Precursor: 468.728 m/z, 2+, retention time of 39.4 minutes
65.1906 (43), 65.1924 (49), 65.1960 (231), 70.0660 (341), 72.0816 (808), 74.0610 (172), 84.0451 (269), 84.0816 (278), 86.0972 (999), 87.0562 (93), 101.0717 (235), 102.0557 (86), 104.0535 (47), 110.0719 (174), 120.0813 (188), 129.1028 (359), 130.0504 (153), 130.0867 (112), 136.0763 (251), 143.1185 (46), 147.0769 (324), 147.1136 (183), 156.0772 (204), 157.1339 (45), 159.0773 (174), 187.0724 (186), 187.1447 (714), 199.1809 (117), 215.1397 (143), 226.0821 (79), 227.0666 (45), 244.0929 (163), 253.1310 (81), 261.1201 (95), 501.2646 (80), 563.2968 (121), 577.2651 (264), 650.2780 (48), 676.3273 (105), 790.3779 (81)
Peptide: KGEDFVNQ
How sure: 90%
Calculated mass: 935.4349 Da; Share of listed intensity explained: 38%; Measured neutral mass: 935.441 Da; Residues whose order the peaks leave open: K1-F5
Annotated peaks: V immonium 72.08; E-18 immonium 84.05; K-17 immonium 84.08; N immonium 87.06; Q immonium 101.07; E immonium 102.06; F immonium 120.08; y1-17 130.05; y1 147.08; y2-17 244.09; y2 261.12; b5 577.27; b6 676.33; b7 790.38

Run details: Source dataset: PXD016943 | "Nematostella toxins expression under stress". The specimen is from Nematostella vectensis. Recorded for this sample: material: whole polyps (3 females pooled); strain: North Carolina population; treatment: control (20 °C, normal conditions). Enzyme used for proteolysis: trypsin. Instrument used: Q Exactive. Fragmentation used: HCD.